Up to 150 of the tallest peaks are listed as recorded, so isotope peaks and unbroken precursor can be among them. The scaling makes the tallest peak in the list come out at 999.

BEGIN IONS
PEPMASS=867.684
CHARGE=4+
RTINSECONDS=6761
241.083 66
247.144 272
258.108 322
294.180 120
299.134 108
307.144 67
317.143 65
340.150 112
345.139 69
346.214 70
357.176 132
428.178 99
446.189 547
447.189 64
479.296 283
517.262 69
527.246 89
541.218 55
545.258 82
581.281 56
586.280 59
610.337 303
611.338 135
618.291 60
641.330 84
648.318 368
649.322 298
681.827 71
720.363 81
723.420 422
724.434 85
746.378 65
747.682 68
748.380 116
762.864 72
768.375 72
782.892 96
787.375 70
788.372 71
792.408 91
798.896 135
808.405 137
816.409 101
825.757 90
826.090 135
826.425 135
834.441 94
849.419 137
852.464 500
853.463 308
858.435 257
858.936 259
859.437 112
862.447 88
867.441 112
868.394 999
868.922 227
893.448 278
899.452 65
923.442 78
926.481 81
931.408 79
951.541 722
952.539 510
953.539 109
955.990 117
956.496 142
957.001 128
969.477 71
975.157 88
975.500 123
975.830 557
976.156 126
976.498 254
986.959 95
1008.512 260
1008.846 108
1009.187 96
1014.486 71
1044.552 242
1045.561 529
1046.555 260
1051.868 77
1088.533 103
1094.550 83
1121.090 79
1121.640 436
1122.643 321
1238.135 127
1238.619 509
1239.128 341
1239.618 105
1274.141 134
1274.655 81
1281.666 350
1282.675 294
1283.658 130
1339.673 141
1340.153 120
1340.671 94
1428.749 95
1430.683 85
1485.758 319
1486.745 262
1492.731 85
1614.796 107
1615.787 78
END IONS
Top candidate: TSQEVFVMAPHSKDPSIQGFC(cam)GIVEIMK(cam)FK - 90%
Modified residues: carbamidomethylation on C21 and carbamidomethylation on K28 | Chemical formula: C155H243N39O45S3 | Calculated monoisotopic mass: 3466.7087 Da | Protein: Vitellogenin (NEMVEDRAFT_v1g205229, A7S177) | Protein positions: 1014-1043 | Organism: Nematostella vectensis
Annotated peaks:
ion	m/z
int VF	247.144
int QE	258.108
y2	294.180
b3-H2O	299.134
b3	317.143
int SQE	345.139
int VFV	346.214
int QEV	357.176
b4-H2O	428.178
b4	446.189
b4 M+1	447.189
y3	479.296
a5	517.262
b5-H2O	527.246
b5	545.258
b16^3+	581.281
y4	610.337
y4 M+1	611.338
y10^2+	641.330
y5	723.420
y13-NH3^2+	798.896
y21^3+	825.757
y21^3+ M+1	826.090
y21^3+ M+2	826.425
y6-H2O	834.441
y22^3+	849.419
y6	852.464
y6 M+1	853.463
y7	951.541
y7 M+1	952.539
y7 M+2	953.539
y16^2+	955.990
y16^2+ M+1	956.496
y16^2+ M+2	957.001
y25^3+	975.157
y25^3+ M+1	975.500
y19^2+	1121.090
y9	1121.640
y9 M+1	1122.643
y21^2+	1238.135
y10	1281.666
y10 M+1	1282.675
y11	1428.749
y12	1485.758

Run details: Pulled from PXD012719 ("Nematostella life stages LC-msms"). The sample was obtained from Nematostella vectensis. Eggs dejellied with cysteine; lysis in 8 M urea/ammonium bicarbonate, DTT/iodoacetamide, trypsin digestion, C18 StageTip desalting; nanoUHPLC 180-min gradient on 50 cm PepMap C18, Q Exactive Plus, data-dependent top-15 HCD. The digestion used trypsin. Fragmentation mode: HCD.